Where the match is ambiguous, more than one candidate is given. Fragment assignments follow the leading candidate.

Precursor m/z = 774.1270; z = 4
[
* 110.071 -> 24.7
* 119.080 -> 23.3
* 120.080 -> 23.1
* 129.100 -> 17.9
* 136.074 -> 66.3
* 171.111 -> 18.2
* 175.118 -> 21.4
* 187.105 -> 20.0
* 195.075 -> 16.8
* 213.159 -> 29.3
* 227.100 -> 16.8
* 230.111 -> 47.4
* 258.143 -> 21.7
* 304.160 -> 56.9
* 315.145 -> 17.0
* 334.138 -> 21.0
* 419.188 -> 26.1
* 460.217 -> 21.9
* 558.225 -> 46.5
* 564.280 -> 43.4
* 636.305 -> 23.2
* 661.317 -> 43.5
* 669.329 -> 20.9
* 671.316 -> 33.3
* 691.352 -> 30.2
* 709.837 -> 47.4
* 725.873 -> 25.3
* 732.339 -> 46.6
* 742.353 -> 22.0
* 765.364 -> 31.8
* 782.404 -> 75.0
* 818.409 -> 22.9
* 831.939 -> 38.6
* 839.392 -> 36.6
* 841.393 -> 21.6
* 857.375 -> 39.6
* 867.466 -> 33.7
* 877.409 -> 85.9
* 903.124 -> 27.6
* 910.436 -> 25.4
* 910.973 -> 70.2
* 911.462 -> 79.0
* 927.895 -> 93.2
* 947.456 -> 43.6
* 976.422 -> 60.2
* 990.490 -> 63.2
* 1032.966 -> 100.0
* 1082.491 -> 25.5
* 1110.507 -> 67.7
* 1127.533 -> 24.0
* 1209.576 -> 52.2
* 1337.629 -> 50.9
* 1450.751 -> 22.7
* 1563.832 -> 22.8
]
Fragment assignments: 818.409: y7+; 947.456: y8+ +E; 1110.507: y9+ +Y; 1209.576: y10+ +V; 1337.629: y11+ +Q; 669.329: y11++; 1450.751: y12+ +I; 725.873: y12++; 1563.832: y13+ +L; 782.404: y13++; 831.939: y14++ +V; 867.466: y15++ +A; 910.973: y16++ +S; 230.111: b2+ +TQ; 129.100: y1-H2O+; 460.217: b4-H2O+; 258.143: int SAV; 120.080: imm F; 136.074: imm Y
Interpretation: TQTFSTYSDNQSAVLIQVYEGERPMTK [probable]
Calculated monoisotopic mass: 3092.4761 Da
From protein: Chaperonin protein BiP (TGME49_311720, A0A125YJG5)
Protein positions: 455-481
Protein's organism: Toxoplasma gondii
Order not shown by the fragments: T1-Q2, T3-Q11, G21-K27

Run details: In terms of species, the sample is from Toxoplasma gondii ME49. The sample: strain: ME49; extract: in-gel tryptic digest. The proteins had been digested by trypsin. Instrument = Orbitrap Eclipse.